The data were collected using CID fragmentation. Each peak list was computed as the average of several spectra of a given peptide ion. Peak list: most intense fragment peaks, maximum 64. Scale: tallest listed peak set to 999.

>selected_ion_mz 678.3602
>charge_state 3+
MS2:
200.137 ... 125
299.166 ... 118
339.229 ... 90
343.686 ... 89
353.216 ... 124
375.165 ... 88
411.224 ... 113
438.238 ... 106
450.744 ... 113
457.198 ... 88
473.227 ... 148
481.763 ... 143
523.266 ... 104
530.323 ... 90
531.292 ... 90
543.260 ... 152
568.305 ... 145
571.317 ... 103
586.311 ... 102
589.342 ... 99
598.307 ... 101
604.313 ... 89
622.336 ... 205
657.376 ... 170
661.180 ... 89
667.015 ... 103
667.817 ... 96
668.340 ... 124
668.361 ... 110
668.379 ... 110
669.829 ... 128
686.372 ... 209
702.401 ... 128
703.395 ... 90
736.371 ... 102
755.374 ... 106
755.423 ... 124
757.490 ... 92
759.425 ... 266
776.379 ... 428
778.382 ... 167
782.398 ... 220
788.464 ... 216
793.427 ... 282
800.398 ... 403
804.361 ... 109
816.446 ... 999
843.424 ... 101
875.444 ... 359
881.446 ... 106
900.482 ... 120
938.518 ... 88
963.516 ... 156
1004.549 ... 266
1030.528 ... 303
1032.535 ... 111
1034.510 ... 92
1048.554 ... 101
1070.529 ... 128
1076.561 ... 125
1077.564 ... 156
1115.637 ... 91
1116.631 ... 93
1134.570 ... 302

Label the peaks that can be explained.
200.137 (y2-H2O) | 299.166 (b3) | 473.227 (b5) | 530.323 (y5) | 568.305 (b6-H2O) | 586.311 (b6) | 668.361 (b7-NH3) | 702.401 (y7) | 703.395 (y7 13C) | 759.425 (y8) | 782.398 (b8-H2O) | 800.398 (b8) | 816.446 (y9) | 881.446 (b9-H2O) | 963.516 (y10) | 1070.529 (b12) | 1077.564 (y12) | 1134.570 (y13)

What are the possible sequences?
QGISSLVDVGGGFGGATQAIAK
Conf.: 0.99